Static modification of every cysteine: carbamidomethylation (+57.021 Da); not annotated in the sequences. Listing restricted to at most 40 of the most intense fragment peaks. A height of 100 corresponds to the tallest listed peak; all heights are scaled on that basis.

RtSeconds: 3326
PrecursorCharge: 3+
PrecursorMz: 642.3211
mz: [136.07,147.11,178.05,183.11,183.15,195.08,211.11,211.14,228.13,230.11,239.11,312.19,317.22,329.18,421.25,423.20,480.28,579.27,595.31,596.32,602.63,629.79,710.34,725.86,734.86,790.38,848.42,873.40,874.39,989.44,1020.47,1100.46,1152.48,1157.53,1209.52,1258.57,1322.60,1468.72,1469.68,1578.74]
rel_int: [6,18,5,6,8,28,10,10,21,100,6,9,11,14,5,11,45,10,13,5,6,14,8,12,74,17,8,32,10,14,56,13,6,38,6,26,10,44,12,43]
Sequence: TQVQPLTHFYDDYGLK
Reliability: 99%
PTMs: none | Formula: C89H129N21O27 | Calculated monoisotopic mass: 1923.9367 Da | Intensity explained: 82% | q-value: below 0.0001 | Protein: Presequence protease, mitochondrial (SMACR_03974, A0A8S9A2H5) | Measured neutral mass: 1923.941 Da | Stretches of unproven order: T1-Q2, P5-L6, G14-L15
Peak annotations: 136.07 is imm(Y); 147.11 is y1; 183.15 is PL-CO internal; 211.14 is PL internal; 228.13 is QV internal; 230.11 is b2; 239.11 is TH internal; 312.19 is PLT internal; 317.22 is y3; 329.18 is b3; 480.28 is y4; 579.27 is y9++; 595.31 is y5; 596.32 is PLTHF internal; 629.79 is y10++; 710.34 is y6; 725.86 is y12-H2O++; 734.86 is y12++; 790.38 is y13-NH3++; 848.42 is y14++; 873.40 is y7; 1020.47 is y8; 1157.53 is y9; 1258.57 is y10; 1468.72 is y12; 1578.74 is y13-H2O

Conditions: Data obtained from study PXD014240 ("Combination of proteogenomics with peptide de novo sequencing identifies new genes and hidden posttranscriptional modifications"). Origin (species): Sordaria macrospora. Experimental condition: strain: R19027 (wild type); genotype: wild type; genome: PRJNA391581; material: mycelium; time: 7 days; medium: BMM liquid medium; method: trypsin digestion, pH 8. Digest: trypsin.